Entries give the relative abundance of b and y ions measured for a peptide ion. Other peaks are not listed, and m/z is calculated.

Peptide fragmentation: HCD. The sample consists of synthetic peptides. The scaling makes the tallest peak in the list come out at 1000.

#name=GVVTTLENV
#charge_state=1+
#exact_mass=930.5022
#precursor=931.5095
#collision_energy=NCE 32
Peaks
m_z = 118.086 abundance = 109 assignment = y1
m_z = 157.097 abundance = 364 assignment = b2
m_z = 232.129 abundance = 655 assignment = y2
m_z = 256.166 abundance = 1000 assignment = b3
m_z = 357.213 abundance = 691 assignment = b4
m_z = 361.172 abundance = 182 assignment = y3
m_z = 458.261 abundance = 164 assignment = b5
m_z = 474.256 abundance = 236 assignment = y4
m_z = 571.345 abundance = 418 assignment = b6
m_z = 676.351 abundance = 127 assignment = y6
m_z = 700.388 abundance = 327 assignment = b7

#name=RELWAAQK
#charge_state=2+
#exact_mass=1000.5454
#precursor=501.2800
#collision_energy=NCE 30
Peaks
m_z = 147.113 abundance = 340 assignment = y1
m_z = 275.171 abundance = 110 assignment = y2
m_z = 286.151 abundance = 30 assignment = b2
m_z = 293.161 abundance = 40 assignment = b4 2+
m_z = 328.679 abundance = 70 assignment = b5 2+
m_z = 346.208 abundance = 120 assignment = y3
m_z = 364.198 abundance = 80 assignment = b6 2+
m_z = 399.235 abundance = 60 assignment = b3
m_z = 417.246 abundance = 70 assignment = y4
m_z = 585.314 abundance = 200 assignment = b4
m_z = 603.325 abundance = 10 assignment = y5
m_z = 656.352 abundance = 690 assignment = b5
m_z = 716.409 abundance = 10 assignment = y6
m_z = 727.389 abundance = 1000 assignment = b6
m_z = 845.452 abundance = 20 assignment = y7
m_z = 855.447 abundance = 580 assignment = b7

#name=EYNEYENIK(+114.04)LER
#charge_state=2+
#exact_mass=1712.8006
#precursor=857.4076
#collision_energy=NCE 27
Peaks
m_z = 175.119 abundance = 190 assignment = y1
m_z = 293.113 abundance = 160 assignment = b2
m_z = 304.162 abundance = 240 assignment = y2
m_z = 407.156 abundance = 300 assignment = b3
m_z = 417.246 abundance = 410 assignment = y3
m_z = 536.199 abundance = 270 assignment = b4
m_z = 589.812 abundance = 70 assignment = y8 2+
m_z = 654.333 abundance = 50 assignment = y9 2+
m_z = 659.383 abundance = 600 assignment = y4
m_z = 699.262 abundance = 90 assignment = b5
m_z = 711.355 abundance = 280 assignment = y10 2+
m_z = 772.468 abundance = 240 assignment = y5
m_z = 792.886 abundance = 80 assignment = y11 2+
m_z = 828.305 abundance = 50 assignment = b6
m_z = 886.510 abundance = 640 assignment = y6
m_z = 942.348 abundance = 50 assignment = b7
m_z = 1015.553 abundance = 960 assignment = y7
m_z = 1055.432 abundance = 80 assignment = b8
m_z = 1178.616 abundance = 1000 assignment = y8
m_z = 1297.570 abundance = 30 assignment = b9
m_z = 1307.659 abundance = 330 assignment = y9
m_z = 1410.654 abundance = 20 assignment = b10
m_z = 1421.702 abundance = 270 assignment = y10
m_z = 1539.696 abundance = 20 assignment = b11

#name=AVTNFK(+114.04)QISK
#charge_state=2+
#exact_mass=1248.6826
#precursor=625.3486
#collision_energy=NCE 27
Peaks
m_z = 147.113 abundance = 150 assignment = y1
m_z = 171.113 abundance = 460 assignment = b2
m_z = 234.145 abundance = 390 assignment = y2
m_z = 272.160 abundance = 150 assignment = b3
m_z = 347.229 abundance = 110 assignment = y3
m_z = 386.203 abundance = 50 assignment = b4
m_z = 432.751 abundance = 60 assignment = y6 2+
m_z = 475.287 abundance = 250 assignment = y4
m_z = 489.772 abundance = 100 assignment = y7 2+
m_z = 533.272 abundance = 80 assignment = b5
m_z = 540.296 abundance = 1000 assignment = y8 2+
m_z = 589.830 abundance = 100 assignment = y9 2+
m_z = 717.425 abundance = 480 assignment = y5
m_z = 775.410 abundance = 70 assignment = b6
m_z = 864.494 abundance = 470 assignment = y6
m_z = 903.468 abundance = 50 assignment = b7
m_z = 978.537 abundance = 470 assignment = y7
m_z = 1016.552 abundance = 110 assignment = b8
m_z = 1079.584 abundance = 960 assignment = y8
m_z = 1103.584 abundance = 40 assignment = b9

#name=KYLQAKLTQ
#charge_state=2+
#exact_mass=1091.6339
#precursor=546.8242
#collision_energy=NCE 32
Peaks
m_z = 147.076 abundance = 648 assignment = y1
m_z = 248.124 abundance = 630 assignment = y2
m_z = 292.166 abundance = 222 assignment = b2
m_z = 405.250 abundance = 204 assignment = b3
m_z = 489.303 abundance = 241 assignment = y4
m_z = 560.340 abundance = 519 assignment = y5
m_z = 604.345 abundance = 185 assignment = b5
m_z = 688.399 abundance = 463 assignment = y6
m_z = 732.440 abundance = 241 assignment = b6
m_z = 801.483 abundance = 1000 assignment = y7
m_z = 845.524 abundance = 370 assignment = b7
m_z = 946.572 abundance = 352 assignment = b8
m_z = 964.546 abundance = 333 assignment = y8

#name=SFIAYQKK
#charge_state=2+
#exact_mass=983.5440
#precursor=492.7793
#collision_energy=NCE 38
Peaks
m_z = 147.113 abundance = 140 assignment = y1
m_z = 235.108 abundance = 1000 assignment = b2
m_z = 275.208 abundance = 600 assignment = y2
m_z = 283.668 abundance = 10 assignment = y4 2+
m_z = 319.187 abundance = 30 assignment = y5 2+
m_z = 348.192 abundance = 220 assignment = b3
m_z = 375.729 abundance = 50 assignment = y6 2+
m_z = 403.266 abundance = 200 assignment = y3
m_z = 419.229 abundance = 20 assignment = b4
m_z = 449.263 abundance = 10 assignment = y7 2+
m_z = 566.330 abundance = 310 assignment = y4
m_z = 637.367 abundance = 630 assignment = y5
m_z = 750.451 abundance = 310 assignment = y6

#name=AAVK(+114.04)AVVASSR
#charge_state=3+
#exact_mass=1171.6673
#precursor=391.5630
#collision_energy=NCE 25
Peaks
m_z = 143.081 abundance = 100 assignment = b2
m_z = 175.119 abundance = 50 assignment = y1
m_z = 210.614 abundance = 30 assignment = y4 2+
m_z = 242.150 abundance = 40 assignment = b3
m_z = 260.148 abundance = 50 assignment = y5 2+
m_z = 262.151 abundance = 60 assignment = y2
m_z = 278.166 abundance = 10 assignment = b5 2+
m_z = 327.700 abundance = 30 assignment = b6 2+
m_z = 349.183 abundance = 400 assignment = y3
m_z = 420.220 abundance = 1000 assignment = y4
m_z = 466.270 abundance = 60 assignment = y8 2+
m_z = 484.288 abundance = 40 assignment = b4
m_z = 515.804 abundance = 90 assignment = y9 2+
m_z = 519.289 abundance = 730 assignment = y5
m_z = 555.325 abundance = 190 assignment = b5
m_z = 618.357 abundance = 100 assignment = y6
m_z = 654.393 abundance = 330 assignment = b6
m_z = 689.394 abundance = 110 assignment = y7
m_z = 753.462 abundance = 50 assignment = b7

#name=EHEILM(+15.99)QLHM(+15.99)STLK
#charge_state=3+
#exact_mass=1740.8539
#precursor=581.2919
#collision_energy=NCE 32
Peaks
m_z = 147.113 abundance = 575 assignment = y1
m_z = 260.197 abundance = 175 assignment = y2
m_z = 267.109 abundance = 1000 assignment = b2
m_z = 361.245 abundance = 75 assignment = y3
m_z = 366.689 abundance = 150 assignment = y6 2+
m_z = 385.181 abundance = 38 assignment = b6 2+
m_z = 396.151 abundance = 425 assignment = b3
m_z = 423.231 abundance = 38 assignment = y7 2+
m_z = 448.277 abundance = 150 assignment = y4
m_z = 509.235 abundance = 162 assignment = b4
m_z = 560.778 abundance = 188 assignment = y9 2+
m_z = 574.282 abundance = 38 assignment = b9 2+
m_z = 595.312 abundance = 225 assignment = y5
m_z = 617.320 abundance = 350 assignment = y10 2+
m_z = 622.320 abundance = 225 assignment = b5
m_z = 673.862 abundance = 188 assignment = y11 2+
m_z = 732.371 abundance = 587 assignment = y6
m_z = 738.383 abundance = 288 assignment = y12 2+
m_z = 769.355 abundance = 125 assignment = b6
m_z = 845.455 abundance = 188 assignment = y7
m_z = 897.413 abundance = 125 assignment = b7
m_z = 973.514 abundance = 137 assignment = y8
m_z = 1120.549 abundance = 75 assignment = y9

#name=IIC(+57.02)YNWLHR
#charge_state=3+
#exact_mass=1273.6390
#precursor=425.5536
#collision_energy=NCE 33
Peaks
m_z = 175.119 abundance = 650 assignment = y1
m_z = 227.175 abundance = 120 assignment = b2
m_z = 306.174 abundance = 30 assignment = y4 2+
m_z = 312.178 abundance = 710 assignment = y2
m_z = 363.196 abundance = 30 assignment = y5 2+
m_z = 387.206 abundance = 60 assignment = b3
m_z = 425.262 abundance = 800 assignment = y3
m_z = 444.727 abundance = 60 assignment = y6 2+
m_z = 524.743 abundance = 240 assignment = y7 2+
m_z = 581.285 abundance = 40 assignment = y8 2+
m_z = 611.341 abundance = 580 assignment = y4
m_z = 725.384 abundance = 1000 assignment = y5
m_z = 888.448 abundance = 690 assignment = y6
m_z = 1048.478 abundance = 270 assignment = y7

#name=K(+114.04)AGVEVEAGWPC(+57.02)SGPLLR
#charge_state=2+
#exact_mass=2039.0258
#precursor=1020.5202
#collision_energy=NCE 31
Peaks
m_z = 175.119 abundance = 80 assignment = y1
m_z = 288.203 abundance = 20 assignment = y2
m_z = 314.182 abundance = 140 assignment = b2
m_z = 371.204 abundance = 90 assignment = b3
m_z = 470.272 abundance = 190 assignment = b4
m_z = 498.340 abundance = 40 assignment = y4
m_z = 555.361 abundance = 60 assignment = y5
m_z = 599.315 abundance = 130 assignment = b5
m_z = 642.393 abundance = 40 assignment = y6
m_z = 698.383 abundance = 120 assignment = b6
m_z = 802.424 abundance = 40 assignment = y7
m_z = 827.426 abundance = 90 assignment = b7
m_z = 898.463 abundance = 100 assignment = b8
m_z = 899.477 abundance = 1000 assignment = y8
m_z = 955.484 abundance = 50 assignment = b9
m_z = 1085.556 abundance = 120 assignment = y9
m_z = 1141.564 abundance = 140 assignment = b10
m_z = 1142.578 abundance = 370 assignment = y10
m_z = 1213.615 abundance = 270 assignment = y11
m_z = 1342.657 abundance = 270 assignment = y12
m_z = 1441.726 abundance = 180 assignment = y13
m_z = 1570.768 abundance = 180 assignment = y14
m_z = 1669.837 abundance = 20 assignment = y15
m_z = 1726.858 abundance = 120 assignment = y16
m_z = 1797.895 abundance = 20 assignment = y17

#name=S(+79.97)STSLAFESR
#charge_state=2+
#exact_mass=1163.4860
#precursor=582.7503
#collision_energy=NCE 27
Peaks
m_z = 175.119 abundance = 90 assignment = y1
m_z = 255.038 abundance = 50 assignment = b2
m_z = 262.151 abundance = 250 assignment = y2
m_z = 356.085 abundance = 60 assignment = b3
m_z = 391.194 abundance = 190 assignment = y3
m_z = 443.117 abundance = 20 assignment = b4
m_z = 538.262 abundance = 470 assignment = y4
m_z = 609.299 abundance = 1000 assignment = y5
m_z = 722.383 abundance = 380 assignment = y6
m_z = 809.415 abundance = 470 assignment = y7
m_z = 910.463 abundance = 110 assignment = y8

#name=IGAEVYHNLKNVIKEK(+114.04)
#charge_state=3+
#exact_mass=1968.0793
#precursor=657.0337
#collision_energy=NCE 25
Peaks
m_z = 171.113 abundance = 130 assignment = b2
m_z = 242.150 abundance = 70 assignment = b3
m_z = 261.156 abundance = 40 assignment = y1
m_z = 371.193 abundance = 80 assignment = b4
m_z = 470.261 abundance = 30 assignment = b5
m_z = 486.795 abundance = 20 assignment = y7 2+
m_z = 518.293 abundance = 60 assignment = y3
m_z = 563.306 abundance = 60 assignment = b10 2+
m_z = 620.328 abundance = 60 assignment = b11 2+
m_z = 631.377 abundance = 100 assignment = y4
m_z = 633.324 abundance = 20 assignment = b6
m_z = 668.888 abundance = 130 assignment = y10 2+
m_z = 669.862 abundance = 50 assignment = b12 2+
m_z = 730.446 abundance = 50 assignment = y5
m_z = 750.420 abundance = 330 assignment = y11 2+
m_z = 770.383 abundance = 20 assignment = b7
m_z = 799.954 abundance = 280 assignment = y12 2+
m_z = 844.489 abundance = 130 assignment = y6
m_z = 864.476 abundance = 290 assignment = y13 2+
m_z = 884.426 abundance = 40 assignment = b8
m_z = 899.994 abundance = 320 assignment = y14 2+
m_z = 928.505 abundance = 1000 assignment = y15 2+
m_z = 997.510 abundance = 70 assignment = b9
m_z = 1199.711 abundance = 20 assignment = y9

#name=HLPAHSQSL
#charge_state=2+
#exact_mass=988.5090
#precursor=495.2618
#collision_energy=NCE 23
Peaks
m_z = 110.071 abundance = 90 assignment = imm(H)
m_z = 219.134 abundance = 40 assignment = y2
m_z = 251.150 abundance = 780 assignment = b2
m_z = 386.198 abundance = 290 assignment = b7 2+
m_z = 429.714 abundance = 220 assignment = b8 2+
m_z = 556.299 abundance = 90 assignment = b5
m_z = 571.283 abundance = 50 assignment = y5
m_z = 643.331 abundance = 50 assignment = b6
m_z = 739.373 abundance = 1000 assignment = y7
m_z = 771.390 abundance = 40 assignment = b7
m_z = 852.457 abundance = 70 assignment = y8